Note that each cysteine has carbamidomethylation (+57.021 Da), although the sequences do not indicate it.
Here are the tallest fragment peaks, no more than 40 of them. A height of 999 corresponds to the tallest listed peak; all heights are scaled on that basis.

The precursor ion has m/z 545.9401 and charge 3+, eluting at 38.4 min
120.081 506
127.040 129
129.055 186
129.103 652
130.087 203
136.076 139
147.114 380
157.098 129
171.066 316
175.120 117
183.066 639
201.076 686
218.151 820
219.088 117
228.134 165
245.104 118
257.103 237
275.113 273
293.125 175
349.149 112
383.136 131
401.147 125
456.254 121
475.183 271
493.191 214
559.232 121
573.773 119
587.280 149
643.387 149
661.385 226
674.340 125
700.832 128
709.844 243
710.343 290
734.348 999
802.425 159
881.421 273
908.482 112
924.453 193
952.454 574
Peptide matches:
- LRADYDFAHTLDAK 90%
PTMs: none
Error: -4.2 ppm
Intensity explained: 51%
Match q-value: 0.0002
Precursor neutral mass: 1634.798 Da
Order taken from the database: L1-D4, Y5-D6, H9-D12
Fragment matches:
  120.081 immonium F
  129.103 y1-H2O
  130.087 y1-NH3
  136.076 immonium Y
  147.114 y1
  218.151 y2
  456.254 b4
  587.280 b10-NH3^2
  700.832 b12-H2O^2
  709.844 b12^2
  710.343 b12^2 isotope
  734.348 b6
  881.421 b7
  952.454 b8

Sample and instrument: Conditions of this sample: organism: Arabidopsis thaliana; strain: Columbia; material: submerged culture medium; genotype: wild type; medium: B5 liquid medium with 1% sucrose; extract: Lys-C/trypsin digest. The peptides result from digestion with trypsin. Setup: Q Exactive, HCD.